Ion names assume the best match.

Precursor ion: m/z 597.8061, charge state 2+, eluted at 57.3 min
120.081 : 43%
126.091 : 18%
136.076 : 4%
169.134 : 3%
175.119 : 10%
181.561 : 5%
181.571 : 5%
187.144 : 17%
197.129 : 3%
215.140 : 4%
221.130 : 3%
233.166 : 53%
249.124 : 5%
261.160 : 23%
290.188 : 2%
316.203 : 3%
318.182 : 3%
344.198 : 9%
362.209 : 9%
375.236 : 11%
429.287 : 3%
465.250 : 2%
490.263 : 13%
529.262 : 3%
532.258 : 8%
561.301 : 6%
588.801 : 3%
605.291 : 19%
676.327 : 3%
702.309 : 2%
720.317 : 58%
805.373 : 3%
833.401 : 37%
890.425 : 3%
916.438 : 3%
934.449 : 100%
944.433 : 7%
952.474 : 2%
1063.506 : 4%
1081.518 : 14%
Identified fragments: 120.081 is immonium F, 175.119 is y_1, 187.144 is internal-TI-CO, 197.129 is internal-TI-H2O, 215.140 is internal-TI, 221.130 is internal-FT-CO, 233.166 is a_2, 249.124 is internal-FT, 261.160 is b_2, 344.198 is b_3-H2O, 362.209 is b_3, 375.236 is y_3, 490.263 is y_4, 532.258 is y_9-H2O²⁺, 588.801 is parent-H2O²⁺, 605.291 is y_5, 702.309 is y_6-H2O, 720.317 is y_6, 833.401 is y_7, 916.438 is y_8-H2O, 934.449 is y_8, 1063.506 is y_9-H2O, 1081.518 is y_9
Proposed sequence: LFTIDDDSLR
How sure: 0.99
Mods: none
Formula: C52H83N13O19
Calculated mass: 1193.5928 Da
Error: +4.0 ppm
Cleavages seen: 8 of 9
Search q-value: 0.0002
From protein: Histone-lysine N-methyltransferase, H3 lysine-36 specific (SET2, P46995)
Protein positions: 350-359

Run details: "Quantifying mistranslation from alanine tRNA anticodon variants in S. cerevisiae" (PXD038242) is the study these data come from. The sample was sourced from Saccharomyces cerevisiae. The sample was digested using trypsin. Setup: Orbitrap Eclipse, HCD.